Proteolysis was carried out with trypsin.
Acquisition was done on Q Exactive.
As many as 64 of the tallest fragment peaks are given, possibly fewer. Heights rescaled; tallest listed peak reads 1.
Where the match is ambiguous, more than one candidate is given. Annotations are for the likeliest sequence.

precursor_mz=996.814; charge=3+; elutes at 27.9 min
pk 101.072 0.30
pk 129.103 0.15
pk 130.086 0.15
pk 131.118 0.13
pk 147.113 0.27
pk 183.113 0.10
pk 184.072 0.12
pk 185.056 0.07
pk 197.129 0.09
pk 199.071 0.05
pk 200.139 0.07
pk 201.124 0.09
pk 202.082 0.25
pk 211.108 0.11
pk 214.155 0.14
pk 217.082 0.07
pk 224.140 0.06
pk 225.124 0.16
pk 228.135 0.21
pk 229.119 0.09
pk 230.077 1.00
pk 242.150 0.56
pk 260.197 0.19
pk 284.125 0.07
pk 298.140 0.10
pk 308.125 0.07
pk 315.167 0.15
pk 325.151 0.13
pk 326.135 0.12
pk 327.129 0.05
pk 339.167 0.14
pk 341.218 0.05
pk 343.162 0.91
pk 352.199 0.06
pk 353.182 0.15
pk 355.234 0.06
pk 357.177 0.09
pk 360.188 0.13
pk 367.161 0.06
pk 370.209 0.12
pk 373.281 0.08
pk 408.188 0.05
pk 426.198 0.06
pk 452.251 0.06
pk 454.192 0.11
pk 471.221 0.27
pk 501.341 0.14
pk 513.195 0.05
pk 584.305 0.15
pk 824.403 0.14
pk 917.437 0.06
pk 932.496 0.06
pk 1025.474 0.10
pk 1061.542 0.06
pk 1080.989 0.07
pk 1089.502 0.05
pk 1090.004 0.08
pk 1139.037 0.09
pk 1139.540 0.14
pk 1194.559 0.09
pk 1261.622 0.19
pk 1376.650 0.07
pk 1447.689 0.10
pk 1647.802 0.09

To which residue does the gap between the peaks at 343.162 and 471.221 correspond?
Taking the difference yields 128.059, in agreement with glutamine (Q), residue mass 128.059.

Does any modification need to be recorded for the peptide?
Yes. The peptide carries the following: carbamidomethylation on C21.

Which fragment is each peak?
y1 +K 147.113, y2 +I 260.197, y3 +L 373.281, y4 +Q 501.341, y7 +RC(+57.02)D 932.496, y8 +E 1061.542, y10 +AE 1261.622, y11 +D 1376.650, y12 +A 1447.689, y14 +SL 1647.802, y14^2+ 824.403, y16^2+ +AD 917.437, y18^2+ +SE 1025.474, y19^2+ +Q 1089.502, y20^2+ +V 1139.037, b2 +ND 230.077, b3 +L 343.162, b4 +Q 471.221, b5 +L 584.305, y1-H2O 129.103, y1-NH3 130.086, y19-NH3^2+ 1080.989, y21-NH3^2+ 1194.559, b3-H2O 325.151, b3-NH3 326.135, b4-NH3 454.192, a2 202.082, a3 315.167, int. SL-H2O 183.113, int. SE-H2O 199.071, int. QV-CO 200.139, int. SL 201.124, int. LQ-CO 214.155, int. SE 217.082, int. QV 228.135, int. DL 229.119, int. LQ 242.150, int. LQV 341.218, int. LQL 355.234, int. DLQ 357.177, int. QLQ 370.209, imm(Q) 101.072, y19^2+ iso1 1090.004, y20^2+ iso1 1139.540

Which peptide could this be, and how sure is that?
* NDLQLQVQSEADSLADAEERC(+57.02)DQLIK (99%)